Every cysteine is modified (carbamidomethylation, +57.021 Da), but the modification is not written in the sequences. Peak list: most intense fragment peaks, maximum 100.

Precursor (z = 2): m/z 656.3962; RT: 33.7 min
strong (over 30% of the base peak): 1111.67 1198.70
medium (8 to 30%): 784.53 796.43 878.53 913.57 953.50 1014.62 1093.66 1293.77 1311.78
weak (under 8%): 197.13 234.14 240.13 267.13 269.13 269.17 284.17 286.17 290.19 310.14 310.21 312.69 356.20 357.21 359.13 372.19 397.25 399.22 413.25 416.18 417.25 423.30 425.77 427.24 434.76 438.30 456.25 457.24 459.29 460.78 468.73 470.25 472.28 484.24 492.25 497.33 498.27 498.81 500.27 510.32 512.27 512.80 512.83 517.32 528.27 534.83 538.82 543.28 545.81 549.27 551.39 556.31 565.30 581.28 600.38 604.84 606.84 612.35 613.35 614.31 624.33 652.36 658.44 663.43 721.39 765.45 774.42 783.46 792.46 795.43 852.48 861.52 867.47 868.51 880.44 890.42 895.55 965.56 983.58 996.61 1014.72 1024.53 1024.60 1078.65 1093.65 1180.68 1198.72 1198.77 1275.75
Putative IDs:
1. LSPTEKPVLLSK (99%)
Modified residues: none
Formula: C60H106N14O18
Precursor mass error: -2.4 ppm
Matched intensity: 59%
Bonds covered: 8 of 11
Precursor neutral mass: 1310.778 Da
Peak annotations: 234.14 [y2], 784.53 [y7], 913.57 [y8], 1014.62 [y9], 1111.67 [y10], 1198.70 [y11], 399.22 [b4], 528.27 [b5], 852.48 [b8], 965.56 [b9], 1078.65 [b10], 895.55 [y8-H2O], 996.61 [y9-H2O], 498.81 [y9-H2O²⁺], 1093.66 [y10-H2O], 1180.68 [y11-H2O], 500.27 [a5], 1311.78 [parent], 197.13 [int. PV], 310.21 [int. PVL], 423.30 [int. PVLL], 438.30 [int. KPVL], 456.25 [int. PTEK], 510.32 [int. PVLLS], 652.36 [int. PTEKPV]
Probable co-eluting peptide: ATLASAPSDVLHK (2+, m/z 655.36): 286.17 [b3], 357.21 [b4], 795.43 [y7], 953.50 [y9], 1024.53 [y10]

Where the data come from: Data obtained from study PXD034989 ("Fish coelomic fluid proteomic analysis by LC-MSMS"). Enzymatic digestion was performed using trypsin. What were the spectra measured on? timsTOF Pro.